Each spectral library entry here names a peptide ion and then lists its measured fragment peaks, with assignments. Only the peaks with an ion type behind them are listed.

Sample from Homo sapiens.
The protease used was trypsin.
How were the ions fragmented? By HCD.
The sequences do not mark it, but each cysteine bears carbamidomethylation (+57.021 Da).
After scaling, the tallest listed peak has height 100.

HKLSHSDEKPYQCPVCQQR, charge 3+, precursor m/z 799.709
#1 110.071:100.0 [H immonium]
#2 175.117:4.2 [y1+]
#3 248.150:13.9 [b2-H2O+]
#4 266.160:56.7 [b2+]
#5 361.234:16.1 [b3-H2O+]
#6 379.245:18.3 [b3+]
#7 394.197:6.0 [y6++]
#8 431.232:3.6 [y3+]
#9 466.276:6.9 [b4+]
#10 474.214:4.4 [y7++]
#11 531.768:13.2 [b9++]
#12 591.262:6.8 [y4+]
#13 603.334:3.9 [b5+]
#14 661.823:7.3 [b11++]
#15 668.298:37.3 [y10++]
#16 725.857:16.4 [b12++]
#17 732.356:5.4 [y11++]
#18 754.024:19.1 [y18+++]
#19 754.355:30.6 [y18+++ isotope]
#20 787.387:69.1 [y6+]
#21 788.380:35.2 [b7-NH3+]
#22 793.708:13.3 [precursor-H2O+++]
#23 794.036:28.6 [precursor-NH3+++]
#24 796.865:16.3 [y12++]
#25 797.369:36.9 [b13-NH3++]
#26 805.392:19.6 [b7+]
#27 805.872:19.6 [b13++]
#28 806.378:24.0 [b13++ isotope]
#29 897.893:11.4 [y14++]
#30 906.443:4.2 [a8+]
#31 934.432:6.3 [b8+]
#32 947.412:39.3 [y7+]
#33 966.428:15.0 [y15++]
#34 966.925:19.8 [y15++ isotope]
#35 1009.943:24.9 [y16++]
#36 1062.529:18.8 [b9+]
#37 1066.479:69.1 [y17++]
#38 1075.468:16.8 [y8+]
#39 1130.528:6.2 [y18++]
#40 1335.583:42.0 [y10+]
Reliability: confident, 99%